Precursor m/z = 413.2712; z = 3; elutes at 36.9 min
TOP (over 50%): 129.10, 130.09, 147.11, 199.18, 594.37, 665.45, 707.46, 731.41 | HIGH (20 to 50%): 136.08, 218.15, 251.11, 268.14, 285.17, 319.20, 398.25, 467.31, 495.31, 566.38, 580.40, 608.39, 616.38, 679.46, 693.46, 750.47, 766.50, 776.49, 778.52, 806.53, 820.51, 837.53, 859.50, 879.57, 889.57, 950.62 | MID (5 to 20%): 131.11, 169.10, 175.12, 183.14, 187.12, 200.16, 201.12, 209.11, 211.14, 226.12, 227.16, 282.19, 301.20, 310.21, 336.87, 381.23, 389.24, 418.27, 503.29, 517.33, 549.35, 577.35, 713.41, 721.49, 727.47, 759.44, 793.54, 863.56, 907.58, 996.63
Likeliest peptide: LLQRPIVVTAK [99%]
Modified residues: none | Molecular formula: C57H104N16O14 | Monoisotopic mass: 1236.7918 Da | Share of listed intensity explained: 31% | Cleavages seen: 7 of 10 | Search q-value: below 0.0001 | Protein: Arsenate reductase and related proteins, glutaredoxin family (Cgl1094, Q8NRF5) | Protein's organism: Corynebacterium glutamicum
Assigned peaks:
mz,ion
129.10,y1-H2O
130.09,y1-NH3
147.11,y1
199.18,a2
201.12,y2-NH3
218.15,y2
310.21,internal-PIV
319.20,y3
418.27,y4
495.31,internal-LQRP
517.33,y5
608.39,b5
721.49,b6
727.47,y7
Apparently also in the isolation window: VDYKDINTLR, 3+, precursor 412.89. Ions: y1 175.12, y4 503.29, y5 616.38, y6 731.41, y7 859.50

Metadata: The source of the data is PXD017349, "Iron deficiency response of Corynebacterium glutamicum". Source organism: Corynebacterium glutamicum ATCC 13032. Recorded for this sample: strain: ATCC 13032; genotype: wild type; material: cells; medium: glucose minimal medium; time: late exponential phase; treatment: regular iron; dose: 36 µM iron. Enzymatic digestion was performed using trypsin. Instrument of acquisition: TripleTOF 6600.